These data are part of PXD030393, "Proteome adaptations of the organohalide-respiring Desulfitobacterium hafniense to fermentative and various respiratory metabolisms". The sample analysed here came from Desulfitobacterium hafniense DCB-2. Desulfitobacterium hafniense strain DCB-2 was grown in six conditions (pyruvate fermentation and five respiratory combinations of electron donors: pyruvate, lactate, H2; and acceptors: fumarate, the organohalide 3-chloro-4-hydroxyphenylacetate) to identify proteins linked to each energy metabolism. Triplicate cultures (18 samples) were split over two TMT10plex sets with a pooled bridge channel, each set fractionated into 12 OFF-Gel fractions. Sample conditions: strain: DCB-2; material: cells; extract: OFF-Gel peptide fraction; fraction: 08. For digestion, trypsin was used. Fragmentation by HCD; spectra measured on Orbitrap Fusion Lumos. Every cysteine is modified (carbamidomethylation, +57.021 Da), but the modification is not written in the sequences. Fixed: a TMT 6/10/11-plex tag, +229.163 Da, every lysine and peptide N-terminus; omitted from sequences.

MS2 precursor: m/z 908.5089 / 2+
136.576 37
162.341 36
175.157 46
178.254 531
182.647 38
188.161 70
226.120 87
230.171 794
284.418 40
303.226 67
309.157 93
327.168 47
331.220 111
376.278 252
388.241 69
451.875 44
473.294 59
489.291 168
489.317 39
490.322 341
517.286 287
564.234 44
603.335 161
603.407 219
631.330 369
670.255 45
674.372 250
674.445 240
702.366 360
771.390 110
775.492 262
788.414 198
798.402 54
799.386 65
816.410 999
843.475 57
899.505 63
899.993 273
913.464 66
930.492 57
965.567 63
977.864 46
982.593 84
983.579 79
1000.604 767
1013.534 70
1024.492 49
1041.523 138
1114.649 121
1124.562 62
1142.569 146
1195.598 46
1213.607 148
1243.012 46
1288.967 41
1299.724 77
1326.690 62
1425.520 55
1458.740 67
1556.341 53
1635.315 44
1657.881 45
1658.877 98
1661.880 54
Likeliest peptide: TGENANPQTALNK
Confidence: 0.99
Formula: C71[13C]8H132N20[15N]2O26
Calculated mass: 1814.9892 Da
Precursor mass error: +7.7 ppm
Intensity explained: 81%
Backbone bonds with an ion: 12 of 12
Organism: Desulfitobacterium hafniense
Neutral mass: 1815.003 Da
Residues whose order the peaks leave open: none
Explained peaks:
- internal PQ, 226.12
- tag ion, 230.17
- a1, 303.23
- internal PQT-H2O, 309.16
- internal PQT, 327.17
- b1, 331.22
- y1, 376.28
- b2, 388.24
- y2-NH3, 473.29
- a3, 489.29
- y2, 490.32
- b3, 517.29
- a4, 603.34
- y3, 603.41
- b4, 631.33
- a5, 674.37
- y4, 674.45
- b5, 702.37
- y5, 775.49
- a6, 788.41
- b6-H2O, 798.40
- b6-NH3, 799.39
- b6, 816.41
- precursor-H2O^2, 899.51
- precursor-NH3^2, 899.99
- b7, 913.46
- y7-H2O, 982.59
- y7-NH3, 983.58
- y7, 1000.60
- a8, 1013.53
- b8-NH3, 1024.49
- b8, 1041.52
- y8, 1114.65
- b9-H2O, 1124.56
- b9, 1142.57
- b10-H2O, 1195.60
- b10, 1213.61
- y10, 1299.72
- b11, 1326.69